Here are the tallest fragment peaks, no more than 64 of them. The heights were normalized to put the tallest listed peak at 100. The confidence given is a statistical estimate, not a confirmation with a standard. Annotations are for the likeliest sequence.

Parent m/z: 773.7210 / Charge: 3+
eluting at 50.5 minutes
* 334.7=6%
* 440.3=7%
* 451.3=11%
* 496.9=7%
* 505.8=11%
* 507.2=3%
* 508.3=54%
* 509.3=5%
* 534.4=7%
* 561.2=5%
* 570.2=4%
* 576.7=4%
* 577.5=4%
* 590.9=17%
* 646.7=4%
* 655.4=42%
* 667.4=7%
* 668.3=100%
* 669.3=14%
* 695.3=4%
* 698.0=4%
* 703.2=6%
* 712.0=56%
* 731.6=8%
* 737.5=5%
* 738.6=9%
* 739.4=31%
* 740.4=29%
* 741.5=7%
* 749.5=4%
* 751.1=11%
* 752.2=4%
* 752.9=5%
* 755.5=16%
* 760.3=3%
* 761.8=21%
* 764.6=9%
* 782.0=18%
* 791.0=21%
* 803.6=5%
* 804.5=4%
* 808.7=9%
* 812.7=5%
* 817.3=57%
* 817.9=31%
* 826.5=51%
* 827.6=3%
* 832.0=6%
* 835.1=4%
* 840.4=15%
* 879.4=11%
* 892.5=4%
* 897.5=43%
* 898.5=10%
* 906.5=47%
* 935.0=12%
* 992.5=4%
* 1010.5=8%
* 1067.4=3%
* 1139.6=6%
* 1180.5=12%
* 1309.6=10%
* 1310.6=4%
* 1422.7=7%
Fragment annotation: 451.3 y1 +K(tmtpro), 508.3 y2 +G, 668.3 y3 +C(cam), 334.7 y3++, 739.4 y4 +A, 840.4 y5 +T, 897.5 y6 +G, 1010.5 y7 +L, 505.8 y7++, 1139.6 y8 +E, 695.3 b6, 1067.4 b10, 534.4 b10++, 1180.5 b11 +I, 590.9 b11++, 1309.6 b12 +E, 655.4 b12++, 1422.7 b13 +L, 712.0 b13++, 791.0 b15++ +GT, 826.5 b16++ +A, 906.5 b17++ +C(cam), 935.0 b18++ +G, 879.4 y6-H2O, 992.5 y7-H2O, 782.0 b15-H2O++, 817.3 b16-H2O++, 509.3 y2 isotope, 669.3 y3 isotope, 898.5 y6 isotope, 1310.6 b12 isotope
Interpretation: TGVHHYSGNNIELGTAC(cam)GK(tmtpro) [99%]
Modifications: carbamidomethylation on C17 and a TMTpro tag on K19
Formula: C92[13C]7H156N28[15N]2O32S
Precursor mass error: +0.6 ppm
Intensity explained: 73%
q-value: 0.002
Protein match: Large ribosomal subunit protein eL30 (RPL30, P62888)
Protein positions: 69-87
Organism: Homo sapiens
Observed mass: 2318.141 Da

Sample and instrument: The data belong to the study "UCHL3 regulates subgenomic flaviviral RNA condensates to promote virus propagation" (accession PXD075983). Taxon: Homo sapiens. Conditions of this sample: strain: HEK293; material: streptavidin pulldown of cell lysate; extract: biotinylated proteins (BASU proximity labelling, streptavidin enrichment); mixed conditions: ZIKV sfRNA-BoxB or control RNA motif, Zika virus or mock infection. Digestion enzyme: trypsin. The measurements used Q Exactive HF as the mass spectrometer and CID for fragmentation. Fragment tolerance: 0.5 m/z.